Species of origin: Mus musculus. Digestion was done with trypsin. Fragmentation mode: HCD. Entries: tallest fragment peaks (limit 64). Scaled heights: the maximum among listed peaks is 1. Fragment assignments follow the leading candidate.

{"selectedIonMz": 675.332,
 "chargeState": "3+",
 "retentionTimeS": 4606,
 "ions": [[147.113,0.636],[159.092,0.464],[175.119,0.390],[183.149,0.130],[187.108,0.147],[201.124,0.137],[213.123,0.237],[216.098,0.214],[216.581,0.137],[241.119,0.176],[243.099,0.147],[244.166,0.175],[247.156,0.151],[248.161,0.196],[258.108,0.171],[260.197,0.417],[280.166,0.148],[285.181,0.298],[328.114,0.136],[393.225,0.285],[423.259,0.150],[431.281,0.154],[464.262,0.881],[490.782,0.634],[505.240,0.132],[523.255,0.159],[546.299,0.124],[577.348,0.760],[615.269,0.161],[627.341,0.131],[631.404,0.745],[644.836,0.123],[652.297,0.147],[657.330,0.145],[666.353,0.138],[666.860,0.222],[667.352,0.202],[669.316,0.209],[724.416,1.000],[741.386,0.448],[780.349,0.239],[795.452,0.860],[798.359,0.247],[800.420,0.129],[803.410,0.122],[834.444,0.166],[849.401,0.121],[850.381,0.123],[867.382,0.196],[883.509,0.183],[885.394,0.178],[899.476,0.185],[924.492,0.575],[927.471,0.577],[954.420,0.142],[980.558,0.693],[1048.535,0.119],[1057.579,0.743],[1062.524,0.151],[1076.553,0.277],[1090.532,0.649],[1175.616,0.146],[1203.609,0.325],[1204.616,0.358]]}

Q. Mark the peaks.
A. y1 +R = 175.119; y3 +FA = 393.225; y4 +A = 464.262; y5 +I = 577.348; y6 +F = 724.416; y7 +A = 795.452; y8 +E = 924.492; b6 = 669.316; b7 +E = 798.359; b8 +S = 885.394; b5-NH3 = 523.255; b6-NH3 = 652.297; b7-H2O = 780.349; b8-H2O = 867.382; b9-H2O = 954.420

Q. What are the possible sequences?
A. {"QPVSQEESSQEAFIAFAR": "99%"}

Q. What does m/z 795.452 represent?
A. m/z 795.452 is y7: the last 7 residues (AFIAFAR), charge 1+.